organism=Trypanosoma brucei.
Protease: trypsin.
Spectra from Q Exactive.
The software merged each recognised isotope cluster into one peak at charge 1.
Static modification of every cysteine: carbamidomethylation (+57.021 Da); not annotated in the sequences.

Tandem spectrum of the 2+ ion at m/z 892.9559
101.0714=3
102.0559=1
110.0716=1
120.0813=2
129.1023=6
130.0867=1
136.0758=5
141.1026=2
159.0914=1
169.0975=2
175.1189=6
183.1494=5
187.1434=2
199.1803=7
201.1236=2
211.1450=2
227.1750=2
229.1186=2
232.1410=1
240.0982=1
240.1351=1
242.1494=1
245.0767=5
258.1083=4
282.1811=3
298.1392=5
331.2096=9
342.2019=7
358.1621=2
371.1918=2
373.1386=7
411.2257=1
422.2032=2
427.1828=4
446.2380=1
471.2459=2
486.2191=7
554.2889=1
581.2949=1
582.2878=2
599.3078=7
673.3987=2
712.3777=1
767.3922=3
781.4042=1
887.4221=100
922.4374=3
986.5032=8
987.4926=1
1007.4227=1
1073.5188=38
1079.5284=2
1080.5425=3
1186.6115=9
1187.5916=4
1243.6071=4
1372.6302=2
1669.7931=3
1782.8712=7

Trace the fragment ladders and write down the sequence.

A neutral mass of 1783.897 Da follows from the precursor at m/z 892.9559 with charge 2+.

From a start of water plus a proton (19.018), the y ions read from the C-terminal end:
y1 175.1189: +156.1011 = R
y2 232.1410: +57.0221 = G
y3 331.2096: +99.0686 = V
y4 446.2380: +115.0284 = D
y(n) 887.4221: +441.1841 = residues left unassigned
y(n) 986.5032: +99.0811 = V
y(n) 1073.5188: +87.0156 = S
y(n) 1186.6115: +113.0927 = L/I
The gap from the last y ion to the whole peptide (MH+) is 598.29, which corresponds to residues left unassigned

b series from the N-terminal end, starting value H+ (1.007):
b2 227.1750: +226.1677 = a gap consistent with L/I + L/I
b3 342.2019: +115.0269 = D
b4 471.2459: +129.0440 = E
b5 599.3078: +128.0619 = Q
b6 712.3777: +113.0699 = L/I

Combined: (226.1677 Da)DEQLSV(441.1841 Da)DVGR. These steps give only the mass of each gap. Mass does not tell L from I, so L stands for either.

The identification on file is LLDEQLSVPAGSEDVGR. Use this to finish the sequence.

226.1677: LL, 226.168 by calculation
441.1841: PAGSE, 441.186 by calculation
Calculated mass 1783.895 Da; observed 1783.897 Da.

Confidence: 0.99
Peak labels:
m/z 101.0714: immonium Q
m/z 102.0559: immonium E
m/z 141.1026: PA-CO internal
m/z 169.0975: PA internal
m/z 175.1189: y(1)
m/z 199.1803: a(2)
m/z 201.1236: LS internal
m/z 227.1750: b(2)
m/z 229.1186: LD internal
m/z 232.1410: y(2)
m/z 240.0982: EQ-H2O internal
m/z 242.1494: QL internal
m/z 245.0767: DE internal
m/z 258.1083: EQ internal
m/z 331.2096: y(3)
m/z 342.2019: b(3)
m/z 358.1621: LDE internal
m/z 371.1918: EQL internal
m/z 373.1386: DEQ internal
m/z 446.2380: y(4)
m/z 471.2459: b(4)
m/z 486.2191: LDEQ internal
m/z 581.2949: b(5)-H2O
m/z 582.2878: b(5)-NH3
m/z 599.3078: b(5)
m/z 712.3777: b(6)
m/z 781.4042: b(7)-H2O
m/z 887.4221: y(9)
m/z 986.5032: y(10)
m/z 1073.5188: y(11)
m/z 1186.6115: y(12)